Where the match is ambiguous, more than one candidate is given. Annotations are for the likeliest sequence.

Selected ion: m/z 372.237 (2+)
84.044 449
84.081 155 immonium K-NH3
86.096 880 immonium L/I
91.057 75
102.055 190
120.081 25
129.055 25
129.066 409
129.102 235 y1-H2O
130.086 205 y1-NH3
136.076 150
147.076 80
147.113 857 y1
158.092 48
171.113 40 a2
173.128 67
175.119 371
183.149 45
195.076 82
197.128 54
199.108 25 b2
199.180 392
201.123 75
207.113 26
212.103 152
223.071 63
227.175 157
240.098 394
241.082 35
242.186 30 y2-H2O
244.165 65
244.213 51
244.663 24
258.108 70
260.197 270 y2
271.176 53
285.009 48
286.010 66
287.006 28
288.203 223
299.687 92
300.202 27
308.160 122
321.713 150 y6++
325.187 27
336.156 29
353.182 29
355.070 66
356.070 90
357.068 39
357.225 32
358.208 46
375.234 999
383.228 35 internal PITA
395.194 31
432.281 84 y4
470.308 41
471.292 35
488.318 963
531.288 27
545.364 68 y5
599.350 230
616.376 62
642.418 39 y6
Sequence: TPITAIK
Conf.: 0.95
Lower-ranked matches: none close
Elemental formula: C34H62N8O10; Calculated monoisotopic mass: 742.4589 Da; Cleavages seen: 5 of 6; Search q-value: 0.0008; Protein: 60S ribosomal protein L7, putative (EHI_141990, C4LW44); Location: 99-105; Organism: Entamoeba histolytica; Residues whose order the peaks leave open: T4-A5

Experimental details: The sample analysed here came from Entamoeba histolytica HM-1:IMSS. Conditions of this sample: strain: HM-1:IMSS; material: trophozoites; genotype: empty vector (pEhEx-HA mock); treatment: DSP crosslinking; medium: BIS medium; extract: anti-HA co-immunoprecipitation eluate. Proteolysis was carried out with trypsin. These spectra were measured on Orbitrap Fusion Lumos.